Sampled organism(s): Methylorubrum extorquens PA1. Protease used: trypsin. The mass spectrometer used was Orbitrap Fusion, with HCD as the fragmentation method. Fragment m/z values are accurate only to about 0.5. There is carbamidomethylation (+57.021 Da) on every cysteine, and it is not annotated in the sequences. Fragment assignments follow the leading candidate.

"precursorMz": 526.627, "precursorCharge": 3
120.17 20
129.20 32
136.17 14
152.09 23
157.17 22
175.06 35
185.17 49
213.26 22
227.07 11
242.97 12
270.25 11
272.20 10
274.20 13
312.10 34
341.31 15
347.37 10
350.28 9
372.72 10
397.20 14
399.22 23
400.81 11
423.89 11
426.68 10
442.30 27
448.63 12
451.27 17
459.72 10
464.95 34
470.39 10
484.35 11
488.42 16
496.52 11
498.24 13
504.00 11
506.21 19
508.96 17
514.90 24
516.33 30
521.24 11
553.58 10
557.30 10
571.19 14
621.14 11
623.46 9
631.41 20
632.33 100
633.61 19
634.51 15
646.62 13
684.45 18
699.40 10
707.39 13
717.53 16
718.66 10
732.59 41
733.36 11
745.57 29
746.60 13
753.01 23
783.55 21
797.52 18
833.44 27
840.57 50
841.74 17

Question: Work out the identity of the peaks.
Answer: 632.33 b6 | 732.59 y6 | 175.06 y1 | 129.20 a1 | 516.33 y4 | 745.57 b7 | 833.44 y7 | 157.17 y1-18 | 631.41 y5 | 120.17 imm. F | 488.42 b4 | 341.31 b3 | 274.20 y2 | 746.60 b7 isotope | 423.89 b8^2 | 557.30 b5-18 | 470.39 b4-18

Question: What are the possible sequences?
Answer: RAIFSGLTTDELVR, 99%

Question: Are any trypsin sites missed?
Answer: The sequence shows 1: after R1.